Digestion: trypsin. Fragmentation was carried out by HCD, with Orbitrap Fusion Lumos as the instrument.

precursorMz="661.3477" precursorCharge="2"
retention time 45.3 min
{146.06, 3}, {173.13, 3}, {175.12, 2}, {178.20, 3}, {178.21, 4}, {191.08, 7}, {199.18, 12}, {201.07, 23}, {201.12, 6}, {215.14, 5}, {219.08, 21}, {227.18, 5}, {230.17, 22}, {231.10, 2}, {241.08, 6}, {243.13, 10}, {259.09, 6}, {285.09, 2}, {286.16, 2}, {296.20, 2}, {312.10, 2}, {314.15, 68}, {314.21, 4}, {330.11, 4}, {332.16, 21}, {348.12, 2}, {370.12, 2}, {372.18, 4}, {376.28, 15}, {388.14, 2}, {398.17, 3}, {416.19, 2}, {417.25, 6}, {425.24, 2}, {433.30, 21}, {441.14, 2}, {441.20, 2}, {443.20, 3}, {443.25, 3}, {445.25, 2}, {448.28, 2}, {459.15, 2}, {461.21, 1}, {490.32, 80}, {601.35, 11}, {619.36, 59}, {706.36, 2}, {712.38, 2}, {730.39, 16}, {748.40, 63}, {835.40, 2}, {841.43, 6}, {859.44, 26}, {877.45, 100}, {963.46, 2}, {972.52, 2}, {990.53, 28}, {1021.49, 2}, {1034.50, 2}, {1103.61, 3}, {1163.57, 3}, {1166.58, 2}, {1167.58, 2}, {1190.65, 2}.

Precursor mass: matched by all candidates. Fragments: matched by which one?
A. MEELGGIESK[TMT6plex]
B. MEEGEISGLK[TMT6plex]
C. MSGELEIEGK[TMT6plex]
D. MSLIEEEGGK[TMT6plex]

Selected: D, MSLIEEEGGK[TMT6plex]. Counting the matched b and y ions gives 2 for A, 2 for B, 5 for C and 12 for D.

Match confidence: secure, 99%
Marked peaks: 173.13 is int. SL-CO, 191.08 is a2, 199.18 is int. LI-CO, 201.07 is b2-H2O, 201.12 is int. SL, 215.14 is int. IE-CO, 219.08 is b2, 227.18 is int. LI, 230.17 is cleaved tag, 231.10 is int. EE-CO, 241.08 is int. EE-H2O, 243.13 is int. IE, 259.09 is int. EE, 296.20 is int. SLI-H2O, 314.15 is b3-H2O, 314.21 is int. SLI, 332.16 is b3, 370.12 is int. EEE-H2O, 372.18 is int. IEE, 376.28 is y1, 388.14 is int. EEE, 417.25 is a4, 433.30 is y2, 443.25 is int. SLIE, 445.25 is b4, 490.32 is y3, 601.35 is y4-H2O, 619.36 is y4, 730.39 is y5-H2O, 748.40 is y5, 859.44 is y6-H2O, 877.45 is y6, 972.52 is y7-H2O, 990.53 is y7, 1103.61 is y8, 1190.65 is y9